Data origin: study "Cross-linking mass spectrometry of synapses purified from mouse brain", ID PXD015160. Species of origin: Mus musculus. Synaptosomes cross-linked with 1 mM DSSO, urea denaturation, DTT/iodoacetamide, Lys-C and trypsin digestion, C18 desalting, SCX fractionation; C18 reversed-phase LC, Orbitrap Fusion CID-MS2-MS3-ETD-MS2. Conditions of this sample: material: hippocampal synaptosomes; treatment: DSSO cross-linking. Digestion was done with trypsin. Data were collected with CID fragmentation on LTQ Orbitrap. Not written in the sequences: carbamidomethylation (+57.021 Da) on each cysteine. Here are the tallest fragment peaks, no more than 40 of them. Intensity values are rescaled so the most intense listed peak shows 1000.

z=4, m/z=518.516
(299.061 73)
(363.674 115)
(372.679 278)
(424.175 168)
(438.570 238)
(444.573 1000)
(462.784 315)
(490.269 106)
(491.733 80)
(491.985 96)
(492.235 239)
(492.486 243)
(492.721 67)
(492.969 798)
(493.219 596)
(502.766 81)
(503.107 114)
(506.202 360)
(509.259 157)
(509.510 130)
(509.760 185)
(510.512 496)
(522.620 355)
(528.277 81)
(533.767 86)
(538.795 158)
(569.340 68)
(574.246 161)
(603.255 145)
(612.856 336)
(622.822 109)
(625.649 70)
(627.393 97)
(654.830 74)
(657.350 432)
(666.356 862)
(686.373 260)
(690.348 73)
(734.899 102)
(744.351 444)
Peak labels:
y5: 627.393
y8(2+) +PTV: 462.784
y10(2+) +NV: 569.340
y11(2+) +S: 612.856
y12(2+) +M(+15.99): 686.373
y13(2+) +P: 734.899
y13(3+): 490.269
y14(3+) +P: 522.620
b4: 506.202
b5 +P: 603.255
b7(2+) +PM(+15.99): 424.175
b10(2+) +SNV: 574.246
Rank 1: RM(+15.99)SDPPM(+15.99)SNVPTVPNLRK (probable, 90%)
PTMs: oxidation on M2 and oxidation on M7
Elemental formula: C86H147N27O28S2
Calculated monoisotopic mass: 2070.0350 Da
Bonds covered: 7 of 17
From protein: SH3 domain-binding protein 2 (Sh3bp2, Q06649)
Species: Mus musculus
Neutral mass: 2070.035 Da
Residues the ladder does not order: R1-D4, N9-V10, P11-V13, P14-K18